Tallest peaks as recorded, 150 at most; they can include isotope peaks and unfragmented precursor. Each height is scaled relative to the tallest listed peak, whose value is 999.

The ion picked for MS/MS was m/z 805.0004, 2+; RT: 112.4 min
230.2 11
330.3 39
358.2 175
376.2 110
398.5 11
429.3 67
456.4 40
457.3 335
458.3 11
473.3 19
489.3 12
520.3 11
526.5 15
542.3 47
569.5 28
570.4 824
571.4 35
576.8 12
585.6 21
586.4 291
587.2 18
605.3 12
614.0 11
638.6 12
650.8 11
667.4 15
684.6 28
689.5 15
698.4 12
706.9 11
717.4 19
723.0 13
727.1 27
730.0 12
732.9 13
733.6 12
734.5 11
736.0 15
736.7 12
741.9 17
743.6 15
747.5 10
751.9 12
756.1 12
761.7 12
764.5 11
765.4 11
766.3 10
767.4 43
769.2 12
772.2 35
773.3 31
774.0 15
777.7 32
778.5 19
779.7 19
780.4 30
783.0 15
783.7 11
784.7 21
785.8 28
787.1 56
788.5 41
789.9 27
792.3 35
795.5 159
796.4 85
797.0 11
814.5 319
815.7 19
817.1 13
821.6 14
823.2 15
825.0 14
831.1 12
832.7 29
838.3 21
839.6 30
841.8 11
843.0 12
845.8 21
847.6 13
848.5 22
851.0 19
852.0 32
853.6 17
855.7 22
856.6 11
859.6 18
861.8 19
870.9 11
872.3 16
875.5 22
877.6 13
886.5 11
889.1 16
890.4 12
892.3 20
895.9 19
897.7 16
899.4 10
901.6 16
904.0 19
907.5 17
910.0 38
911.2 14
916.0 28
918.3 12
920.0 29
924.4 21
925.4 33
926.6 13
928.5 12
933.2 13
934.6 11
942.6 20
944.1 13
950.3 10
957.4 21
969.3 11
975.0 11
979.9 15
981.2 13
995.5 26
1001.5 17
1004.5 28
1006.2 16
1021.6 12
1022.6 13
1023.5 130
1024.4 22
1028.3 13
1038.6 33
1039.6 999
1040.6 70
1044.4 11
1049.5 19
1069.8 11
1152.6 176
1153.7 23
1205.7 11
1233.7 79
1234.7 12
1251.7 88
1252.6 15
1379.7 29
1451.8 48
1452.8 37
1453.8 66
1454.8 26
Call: [TMT6plex]-QVLPQPMPIK[TMT6plex] - 99%
Mods: a TMT 6/10/11-plex tag on the N-terminus and a TMT 6/10/11-plex tag on K10
Elemental formula: C69[13C]8H131N15[15N]2O17S
Theoretical neutral mass: 1607.9839 Da
Error: +1.5 ppm
Organism: Homo sapiens
Residues the ladder does not order: P6-M7, P8-I9
Peak annotations:
- 1039.6: y7
- 570.4: b3
- 457.3: b2
- 814.5: y5
- 586.4: y3
- 1152.6: y8
- 358.2: b1
- 795.5: b5
- 1023.5: b7
- 376.2: y1
- 1251.7: y9
- 796.4: b5 isotope
- 1233.7: b9
- 1040.6: y7 isotope
- 429.3: a2
- 542.3: a3
- 767.4: a5
- 330.3: a1
- 571.4: b3 isotope
- 1153.7: y8 isotope
- 875.5: b6-NH3
- 1024.4: b7 isotope
- 942.6: y6
- 815.7: y5 isotope
- 587.2: y3 isotope
- 1252.6: y9 isotope
- 458.3: b2 isotope

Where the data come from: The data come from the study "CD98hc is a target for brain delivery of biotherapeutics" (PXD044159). Sample origin: Homo sapiens. Protease used: trypsin. Instrument = Orbitrap Fusion; fragmentation = CID. Fragments were measured at unit resolution, so match them within 0.5 m/z.